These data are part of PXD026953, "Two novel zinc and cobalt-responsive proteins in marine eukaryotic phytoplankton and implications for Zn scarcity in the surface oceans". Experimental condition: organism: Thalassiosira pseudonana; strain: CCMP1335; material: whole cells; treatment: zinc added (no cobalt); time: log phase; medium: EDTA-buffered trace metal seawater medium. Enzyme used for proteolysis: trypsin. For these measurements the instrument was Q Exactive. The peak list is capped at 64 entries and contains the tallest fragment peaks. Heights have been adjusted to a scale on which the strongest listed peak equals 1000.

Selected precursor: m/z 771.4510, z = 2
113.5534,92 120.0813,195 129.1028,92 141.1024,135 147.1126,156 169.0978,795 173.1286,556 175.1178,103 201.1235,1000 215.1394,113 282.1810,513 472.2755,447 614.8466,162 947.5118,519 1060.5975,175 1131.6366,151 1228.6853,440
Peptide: SLLPAIFSQLPVEK, 0.99
Chemical formula: C73H120N16O20
Error: +0.6 ppm
Bonds covered: 7 of 13
Protein: ABC cassette-containing protein (THAPSDRAFT_262083, B8C1A4)
Position in protein: 31-44
Precursor neutral mass: 1540.887 Da
Annotation:
120.0813	imm F
129.1028	y1-H2O
141.1024	internal PA-CO
147.1126	y1
169.0978	internal PA
173.1286	a2
201.1235	b2
282.1810	internal LPA
472.2755	y4
614.8466	y11(2+)
947.5118	y8
1060.5975	y9
1131.6366	y10
1228.6853	y11